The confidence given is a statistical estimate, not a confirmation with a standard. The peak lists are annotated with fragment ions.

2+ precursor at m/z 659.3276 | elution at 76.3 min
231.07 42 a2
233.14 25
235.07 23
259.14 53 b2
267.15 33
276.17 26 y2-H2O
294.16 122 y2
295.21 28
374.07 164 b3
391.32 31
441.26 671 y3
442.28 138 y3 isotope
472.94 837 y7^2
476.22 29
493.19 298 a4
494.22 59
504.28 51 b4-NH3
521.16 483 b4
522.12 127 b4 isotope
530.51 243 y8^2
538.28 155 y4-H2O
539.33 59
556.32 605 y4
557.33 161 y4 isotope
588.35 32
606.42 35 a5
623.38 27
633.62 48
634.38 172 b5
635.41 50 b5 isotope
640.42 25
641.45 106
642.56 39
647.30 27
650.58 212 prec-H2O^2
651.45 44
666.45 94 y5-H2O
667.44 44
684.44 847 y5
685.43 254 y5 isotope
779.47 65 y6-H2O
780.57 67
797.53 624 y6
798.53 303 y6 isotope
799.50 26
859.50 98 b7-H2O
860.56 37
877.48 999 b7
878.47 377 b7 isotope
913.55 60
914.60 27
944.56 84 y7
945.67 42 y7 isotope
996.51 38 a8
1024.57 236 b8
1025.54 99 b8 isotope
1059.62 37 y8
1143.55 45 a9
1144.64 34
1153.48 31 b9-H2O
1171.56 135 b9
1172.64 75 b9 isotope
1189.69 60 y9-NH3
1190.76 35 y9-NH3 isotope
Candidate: [-17.0265]-QFDFLKDFFK
How sure: 99%
Elemental formula: C67H88N12O16
Monoisotopic mass: 1316.6441 Da
Matched intensity: 91%
Backbone bonds with an ion: 8 of 9
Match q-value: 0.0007
Neutral mass: 1316.641 Da
Order not shown by the fragments: Q1-F2

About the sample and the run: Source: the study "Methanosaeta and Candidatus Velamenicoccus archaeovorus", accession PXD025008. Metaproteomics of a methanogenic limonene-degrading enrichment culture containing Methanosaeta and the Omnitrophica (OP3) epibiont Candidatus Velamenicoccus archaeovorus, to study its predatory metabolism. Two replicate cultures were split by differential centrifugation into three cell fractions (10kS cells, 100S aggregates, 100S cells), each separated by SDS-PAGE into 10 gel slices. The sample: run type: fraction series; organism: Methanosaeta and Candidatus Velamenicoccus archaeovorus (enrichment culture); material: cells; medium: methanogenic medium with limonene as carbon source; fraction: gel slice 10. The protease used was trypsin. For these measurements the instrument was LTQ Orbitrap Velos and fragmentation was done by CID. MS2 resolution: low (0.5 m/z tolerance).